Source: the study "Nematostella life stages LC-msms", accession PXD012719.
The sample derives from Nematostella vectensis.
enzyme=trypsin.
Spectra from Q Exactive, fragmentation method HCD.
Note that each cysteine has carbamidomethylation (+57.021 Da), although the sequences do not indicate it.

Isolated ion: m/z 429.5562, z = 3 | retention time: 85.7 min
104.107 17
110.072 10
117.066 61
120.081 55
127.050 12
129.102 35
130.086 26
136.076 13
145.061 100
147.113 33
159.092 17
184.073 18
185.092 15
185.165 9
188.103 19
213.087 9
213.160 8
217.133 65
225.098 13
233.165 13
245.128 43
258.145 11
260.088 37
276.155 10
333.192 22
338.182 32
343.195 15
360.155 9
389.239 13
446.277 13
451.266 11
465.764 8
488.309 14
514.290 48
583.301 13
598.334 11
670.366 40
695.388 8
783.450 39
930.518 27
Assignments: {"b2": 145.061, "int(PF-CO)": 217.133, "a2": 117.066, "Imm-F": 120.081, "y8++": 514.290, "int(PF)": 245.128, "y5": 670.366, "y6": 783.450, "b3": 260.088, "y1-H2O": 129.102, "y1": 147.113, "int(ISH)": 338.182, "y7": 930.518, "y1-NH3": 130.086, "y2": 333.192, "Imm-W": 159.092, "int(DP-CO)": 185.092, "y8+++": 343.195, "int(SH)": 225.098, "y3": 446.277, "b2-H2O": 127.050, "int(ISHL)": 451.266, "Imm-H": 110.072, "int(DP)": 213.087, "int(DPF)": 360.155, "y7++": 465.764, "int(PFISHL)": 695.388}
Peptide call: SGDPFISHLWK
P(correct): 99%
Precursor error: +1.0 ppm
Source protein: Myosin motor domain-containing protein (NEMVEDRAFT_v1g4553, A7RUF9)
Protein positions: 88-98
Observed mass: 1285.647 Da